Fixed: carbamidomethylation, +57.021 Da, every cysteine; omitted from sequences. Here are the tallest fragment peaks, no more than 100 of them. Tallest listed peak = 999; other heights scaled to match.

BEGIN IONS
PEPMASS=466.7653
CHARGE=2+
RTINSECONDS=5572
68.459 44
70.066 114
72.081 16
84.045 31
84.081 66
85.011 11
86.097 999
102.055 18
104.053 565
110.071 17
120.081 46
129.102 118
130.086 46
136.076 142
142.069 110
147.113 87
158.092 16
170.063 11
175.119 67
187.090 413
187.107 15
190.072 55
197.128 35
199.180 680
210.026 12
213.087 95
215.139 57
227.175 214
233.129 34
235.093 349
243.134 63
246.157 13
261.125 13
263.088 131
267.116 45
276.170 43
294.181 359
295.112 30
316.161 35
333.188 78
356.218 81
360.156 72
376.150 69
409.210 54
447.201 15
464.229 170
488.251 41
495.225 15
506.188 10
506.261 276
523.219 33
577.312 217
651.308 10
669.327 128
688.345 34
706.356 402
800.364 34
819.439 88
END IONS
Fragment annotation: 175.119: y1, 246.157: y2, 333.188: y3, 464.229: y4, 577.312: y5, 706.356: y6, 819.439: y7, 227.175: b2, 356.218: b3, 158.092: y1-NH3, 316.161: y3-NH3, 447.201: y4-NH3, 688.345: y6-H2O, 199.180: a2, 215.139: internal LE-CO, 243.134: internal LE, 84.045: immonium E-H2O, 86.097: immonium L/I, 102.055: immonium E, 104.053: immonium M
Peptide candidates:
- LLEIMSAR | 0.99
Error: -0.0 ppm; Cleavages seen: 7 of 7; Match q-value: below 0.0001; Protein: Eukaryotic translation initiation factor 3 subunit C (eIF3c, A1ZAX1); Species: Drosophila melanogaster; Neutral mass: 931.516 Da
Likely interfering peptide: MMYPDFK (2+), giving 147.113: y1, 263.088: b2, 294.181: y2, 409.210: y3, 506.261: y4, 669.327: y5, 800.364: y6

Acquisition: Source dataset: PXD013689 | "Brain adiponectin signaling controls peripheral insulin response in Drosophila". The origin of the sample is Drosophila melanogaster. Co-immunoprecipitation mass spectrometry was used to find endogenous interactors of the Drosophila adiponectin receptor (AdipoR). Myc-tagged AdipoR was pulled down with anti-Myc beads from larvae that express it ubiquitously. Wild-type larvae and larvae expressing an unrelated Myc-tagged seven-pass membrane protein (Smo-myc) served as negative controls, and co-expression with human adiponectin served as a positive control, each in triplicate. Recorded for this sample: material: whole larvae lysate; extract: anti-Myc immunoprecipitation. The peptides come from proteins digested with trypsin. These spectra were measured on Q Exactive.